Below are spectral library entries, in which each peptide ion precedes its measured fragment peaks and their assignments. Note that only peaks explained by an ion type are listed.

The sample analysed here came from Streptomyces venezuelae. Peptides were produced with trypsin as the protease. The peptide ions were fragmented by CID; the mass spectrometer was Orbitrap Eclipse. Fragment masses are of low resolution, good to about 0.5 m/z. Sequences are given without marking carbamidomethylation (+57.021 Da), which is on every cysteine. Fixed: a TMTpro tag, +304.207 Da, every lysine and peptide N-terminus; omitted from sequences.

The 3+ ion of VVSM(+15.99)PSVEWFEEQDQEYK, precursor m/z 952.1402
404.3 6 b1+
451.4 38 y1+
452.3 3 y1+ isotope
503.3 7 b2+
613.6 9 y7-H2O++
614.5 59 y2+
615.5 11 y2+ isotope
622.3 5 y7++
668.7 17 b9++
686.9 5 y8++
737.5 37 b4+
738.5 7 b4+ isotope
742.2 20 b10++
743.5 18 y3+
744.4 5 y3+ isotope
844.5 5 y10-H2O++
871.4 18 b12++ or y4+
921.5 4 b6+
986.7 21 y5+
987.7 5 y5+ isotope
1020.6 22 b7+
1021.7 7 b7+ isotope
1059.8 6 y14++
1097.6 6 y6-NH3+
1114.6 8 y6+
1121.4 100 b16++
1149.7 26 b8+
1150.7 10 b8+ isotope
1202.9 34 b17++
1243.7 7 y7+
1244.8 5 y7+ isotope
1335.8 16 b9+
1336.8 11 b9+ isotope
1372.8 9 y8+
1373.8 4 y8+ isotope
1482.9 15 b10+
1483.8 5 b10+ isotope
1519.9 6 y9+
1611.9 10 b11+
1612.9 7 b11+ isotope
Est. probability: 99%